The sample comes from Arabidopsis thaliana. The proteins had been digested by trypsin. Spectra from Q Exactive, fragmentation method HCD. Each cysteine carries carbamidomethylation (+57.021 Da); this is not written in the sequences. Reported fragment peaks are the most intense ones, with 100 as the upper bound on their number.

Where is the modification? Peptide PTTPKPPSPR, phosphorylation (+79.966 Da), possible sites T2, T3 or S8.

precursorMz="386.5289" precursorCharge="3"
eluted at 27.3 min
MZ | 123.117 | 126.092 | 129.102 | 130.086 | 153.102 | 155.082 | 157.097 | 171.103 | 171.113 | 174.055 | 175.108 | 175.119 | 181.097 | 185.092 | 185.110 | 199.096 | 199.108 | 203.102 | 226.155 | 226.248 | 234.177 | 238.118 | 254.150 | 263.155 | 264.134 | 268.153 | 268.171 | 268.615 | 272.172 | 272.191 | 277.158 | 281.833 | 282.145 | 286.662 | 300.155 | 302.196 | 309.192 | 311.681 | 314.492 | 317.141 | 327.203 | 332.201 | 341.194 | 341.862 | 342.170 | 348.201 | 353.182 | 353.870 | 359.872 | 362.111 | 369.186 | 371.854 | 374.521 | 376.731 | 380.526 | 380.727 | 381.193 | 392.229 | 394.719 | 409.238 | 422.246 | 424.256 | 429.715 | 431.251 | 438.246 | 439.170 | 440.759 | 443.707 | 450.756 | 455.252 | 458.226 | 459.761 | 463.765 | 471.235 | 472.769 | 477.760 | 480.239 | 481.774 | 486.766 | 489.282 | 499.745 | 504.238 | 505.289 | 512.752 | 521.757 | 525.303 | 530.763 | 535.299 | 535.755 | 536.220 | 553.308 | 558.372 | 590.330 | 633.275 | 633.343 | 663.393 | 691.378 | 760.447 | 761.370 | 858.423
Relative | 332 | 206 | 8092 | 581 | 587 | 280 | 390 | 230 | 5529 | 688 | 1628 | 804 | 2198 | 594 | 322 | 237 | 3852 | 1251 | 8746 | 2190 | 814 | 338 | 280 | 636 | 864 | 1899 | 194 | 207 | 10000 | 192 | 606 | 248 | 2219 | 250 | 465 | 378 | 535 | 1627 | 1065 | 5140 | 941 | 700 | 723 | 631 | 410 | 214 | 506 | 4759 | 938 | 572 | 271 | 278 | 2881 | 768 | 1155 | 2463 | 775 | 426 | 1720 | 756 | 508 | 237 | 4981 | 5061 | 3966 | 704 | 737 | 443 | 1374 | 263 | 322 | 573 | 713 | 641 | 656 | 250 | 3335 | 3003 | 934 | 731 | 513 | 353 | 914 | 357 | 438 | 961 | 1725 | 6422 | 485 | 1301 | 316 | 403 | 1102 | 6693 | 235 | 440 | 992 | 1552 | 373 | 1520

It sits on S8: PTTPKPPS(ph)PR. The modification must be on S8, not on T3, to fit y(5) 2+ at 317.141, y(7) 2+ at 429.715 and y(5) at 633.275. y(5) 2+ at 317.141, y(7) 2+ at 429.715 and y(5) at 633.275: consistent with S8, not with T2.

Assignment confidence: confident
Fragment annotation: y(2) (272.172) | int. PK (226.155) | y(5) (633.275) | y(5)-H3PO4 (535.299) | a(2) (171.113) | y(5) 2+ (317.141) | y(8)-H3PO4 2+ (431.251) | y(7) 2+ (429.715) | prec-H3PO4 3+ (353.870) | y(4)-H3PO4 (438.246) | b(2) (199.108) | y(8) 2+ (480.239) | y(9)-H3PO4 2+ (481.774) | y(7)-H3PO4 2+ (380.727) | b(3)-H2O (282.145) | b(2)-H2O (181.097) | y(5)-H3PO4 2+ (268.153) | y(9) 2+ (530.763) | b(8)-H3PO4 2+ (394.719) | int. TT-CO (175.108) | b(6) 2+ (311.681) | y(7)-H3PO4 (760.447) | y(7) (858.423) | y(4) (536.220) | int. TT (203.102) | prec-H2O 3+ (380.526) | b(5) (525.303) | int. TPK (327.203) | y(1) (175.119) | y(6) 2+ (381.193) | y(3)-H3PO4 (341.194) | y(3) (439.170) | y(6)-H3PO4 2+ (332.201) | y(8)-H2O 2+ (471.235) | b(5) 2+ (263.155) | int. TT-H2O (185.092) | int. PPS(ph) (362.111) | int. TPK-H2O (309.192) | b(3) (300.155) | b(8) 2+ (443.707) | y(6)-H3PO4 (663.393) | y(9)-H2O 2+ (521.757) | y(6) (761.370) | b(5)-H2O 2+ (254.150) | int. TPKP (424.256) | y(4) 2+ (268.615)